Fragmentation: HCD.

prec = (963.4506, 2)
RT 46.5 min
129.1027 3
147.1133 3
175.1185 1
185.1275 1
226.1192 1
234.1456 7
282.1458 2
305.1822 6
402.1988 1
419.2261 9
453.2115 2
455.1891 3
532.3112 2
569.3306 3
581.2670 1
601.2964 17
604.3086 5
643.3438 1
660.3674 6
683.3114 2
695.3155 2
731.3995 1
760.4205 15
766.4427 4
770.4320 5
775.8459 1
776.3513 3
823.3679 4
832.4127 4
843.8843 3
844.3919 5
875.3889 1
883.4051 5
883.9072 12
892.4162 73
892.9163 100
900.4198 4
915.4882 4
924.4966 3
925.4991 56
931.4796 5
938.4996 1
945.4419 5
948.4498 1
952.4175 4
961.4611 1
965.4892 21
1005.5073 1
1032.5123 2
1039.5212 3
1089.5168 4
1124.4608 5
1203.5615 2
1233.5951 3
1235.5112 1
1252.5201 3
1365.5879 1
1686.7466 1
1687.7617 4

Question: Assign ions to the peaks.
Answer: y18++ isotope at 892.9163, y18++ at 892.4162, y18-NH3++ at 883.9072, y4 at 419.2261, y2 at 234.1456, y6 at 660.3674, y3 at 305.1822, y17++ isotope at 844.3919, y18-H2O++ at 883.4051, y8 at 832.4127, y11 at 1089.5168, y1-H2O at 129.1027, y17++ at 843.8843, y1 at 147.1133, int. PPS at 282.1458, y5 at 532.3112, int. PPSGN at 453.2115, y12 at 1203.5615, y9 at 961.4611, y6-NH3 at 643.3438, int. PPSGNQ at 581.2670, y4-NH3 at 402.1988

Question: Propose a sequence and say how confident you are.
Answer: AAPPSGNQNGAEGDQINASK
Certainty: 99%
Not ruled out: none in contention

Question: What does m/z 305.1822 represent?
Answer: The peak at m/z 305.1822 comes from y3, that is, the last 3 residues (ASK), charge 1+.